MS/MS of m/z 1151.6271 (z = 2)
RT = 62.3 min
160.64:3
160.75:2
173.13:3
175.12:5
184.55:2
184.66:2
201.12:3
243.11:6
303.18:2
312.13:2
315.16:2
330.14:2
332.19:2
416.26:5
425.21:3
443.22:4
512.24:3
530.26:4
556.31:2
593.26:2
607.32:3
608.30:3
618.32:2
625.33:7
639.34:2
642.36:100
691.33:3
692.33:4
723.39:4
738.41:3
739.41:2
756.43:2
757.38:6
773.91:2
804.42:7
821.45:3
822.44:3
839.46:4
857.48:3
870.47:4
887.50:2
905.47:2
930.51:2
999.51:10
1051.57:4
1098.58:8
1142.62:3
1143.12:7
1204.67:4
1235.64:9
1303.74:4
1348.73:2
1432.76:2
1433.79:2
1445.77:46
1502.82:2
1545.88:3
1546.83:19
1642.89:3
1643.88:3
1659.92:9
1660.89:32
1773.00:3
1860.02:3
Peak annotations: 642.36 -> y5 | 1445.77 -> y12 | 1660.89 -> b15 | 1546.83 -> y13 | 999.51 -> y8 | 1659.92 -> y14 | 1235.64 -> y10 | 1098.58 -> y9 | 625.33 -> b6-H2O | 1143.12 -> parent-NH3 2+ | 243.11 -> int(NQ) | 757.38 -> y6 | 416.26 -> y3 | 175.12 -> y1 | 1204.67 -> b11 | 723.39 -> y12 2+ | 1303.74 -> b12 | 870.47 -> y7 | 530.26 -> b5 | 1051.57 -> y18 2+ | 443.22 -> b4 | 839.46 -> b8-H2O | 201.12 -> b2 | 1860.02 -> y16 | 1142.62 -> parent-H2O 2+ | 512.24 -> b5-H2O | 857.48 -> b8 | 1643.88 -> b15-H2O isotope | 738.41 -> b7-H2O | 173.13 -> a2 | 425.21 -> b4-H2O | 1773.00 -> y15 | 821.45 -> y14-H2O 2+ | 1642.89 -> b15-H2O | 315.16 -> b3 | 773.91 -> y13 2+ | 618.32 -> y10 2+ | 756.43 -> b7 | 930.51 -> y16 2+ | 312.13 -> int(NQS-H2O) | 303.18 -> y2 | 330.14 -> int(NQS) | 1348.73 -> y11
Candidates: {"TVNQSLLTPLHVEIDPEIQR": "confident, 99%"}
Molecular formula: C101H168N28O33 | Calculated mass: 2301.2329 Da | Mass error: +2.9 ppm | Intensity explained: 87% | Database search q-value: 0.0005 | Protein match: Keratin, type II cytoskeletal 79 (KRT79, Q5XKE5) | Organism: Homo sapiens | Neutral mass: 2301.240 Da | Residues whose order the peaks leave open: T1-V2, P16-E17

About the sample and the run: This one is from Homo sapiens. Conditions of this sample: material: healthy skin; clinical group: healthy volunteer. Peptides were generated by digestion with trypsin. The mass spectrometer used was Q Exactive, with HCD as the fragmentation method.